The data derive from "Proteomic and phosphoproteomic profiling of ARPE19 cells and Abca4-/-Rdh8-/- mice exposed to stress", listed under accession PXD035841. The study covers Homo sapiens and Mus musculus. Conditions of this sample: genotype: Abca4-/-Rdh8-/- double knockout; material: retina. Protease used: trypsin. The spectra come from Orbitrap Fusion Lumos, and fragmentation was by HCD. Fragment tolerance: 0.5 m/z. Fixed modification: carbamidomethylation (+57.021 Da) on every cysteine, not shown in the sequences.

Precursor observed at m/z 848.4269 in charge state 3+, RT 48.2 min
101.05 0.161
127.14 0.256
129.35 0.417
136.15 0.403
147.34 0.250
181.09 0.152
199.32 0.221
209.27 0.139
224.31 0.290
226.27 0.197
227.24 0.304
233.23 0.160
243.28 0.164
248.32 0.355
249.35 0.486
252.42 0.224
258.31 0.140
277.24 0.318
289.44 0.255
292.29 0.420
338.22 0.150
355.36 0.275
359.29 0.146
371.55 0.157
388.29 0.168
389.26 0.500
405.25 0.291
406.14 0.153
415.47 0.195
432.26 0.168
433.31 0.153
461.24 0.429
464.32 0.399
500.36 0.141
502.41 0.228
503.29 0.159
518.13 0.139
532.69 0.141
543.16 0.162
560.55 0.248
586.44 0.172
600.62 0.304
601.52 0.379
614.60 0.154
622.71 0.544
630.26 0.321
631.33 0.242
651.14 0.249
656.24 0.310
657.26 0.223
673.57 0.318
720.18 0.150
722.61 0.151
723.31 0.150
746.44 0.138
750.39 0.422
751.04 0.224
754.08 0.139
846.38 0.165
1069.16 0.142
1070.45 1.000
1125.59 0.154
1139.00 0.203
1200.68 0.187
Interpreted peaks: 147.34 = y1, 248.32 = y2, 464.32 = y4, 846.38 = y8, 1200.68 = y11, 722.61 = y13^2, 432.26 = b3, 560.55 = b4, 673.57 = b5, 723.31 = b19^3, 129.35 = y1-H2O, 359.29 = y3-H2O, 136.15 = imm. Y
Shortlist: {"K(carb)PYQLIAQDNEPEKPVADSETK": "40%"}
Observed mass: 2542.259 Da